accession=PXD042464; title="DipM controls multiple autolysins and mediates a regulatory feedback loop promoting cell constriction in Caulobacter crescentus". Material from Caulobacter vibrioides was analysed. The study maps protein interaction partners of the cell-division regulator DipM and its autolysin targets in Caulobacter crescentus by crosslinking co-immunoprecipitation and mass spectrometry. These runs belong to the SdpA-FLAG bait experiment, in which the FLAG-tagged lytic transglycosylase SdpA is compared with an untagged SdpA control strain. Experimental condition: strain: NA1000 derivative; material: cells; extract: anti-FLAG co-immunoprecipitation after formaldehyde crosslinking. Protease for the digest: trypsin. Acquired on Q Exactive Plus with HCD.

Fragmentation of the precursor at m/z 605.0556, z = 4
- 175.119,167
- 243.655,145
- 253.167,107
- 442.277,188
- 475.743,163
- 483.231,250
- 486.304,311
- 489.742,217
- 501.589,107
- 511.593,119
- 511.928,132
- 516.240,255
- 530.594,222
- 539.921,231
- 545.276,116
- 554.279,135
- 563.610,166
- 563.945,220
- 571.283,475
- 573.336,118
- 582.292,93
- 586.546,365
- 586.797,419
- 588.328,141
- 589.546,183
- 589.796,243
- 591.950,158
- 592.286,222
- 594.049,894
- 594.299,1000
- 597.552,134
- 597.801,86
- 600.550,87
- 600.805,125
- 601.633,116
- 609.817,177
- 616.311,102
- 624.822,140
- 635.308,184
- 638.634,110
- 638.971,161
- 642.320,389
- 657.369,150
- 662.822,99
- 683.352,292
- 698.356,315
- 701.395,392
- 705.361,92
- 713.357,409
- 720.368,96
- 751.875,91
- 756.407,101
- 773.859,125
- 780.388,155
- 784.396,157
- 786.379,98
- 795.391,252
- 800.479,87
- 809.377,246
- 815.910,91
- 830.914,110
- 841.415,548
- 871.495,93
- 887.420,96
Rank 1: unassigned
Neutral mass: 2416.193 Da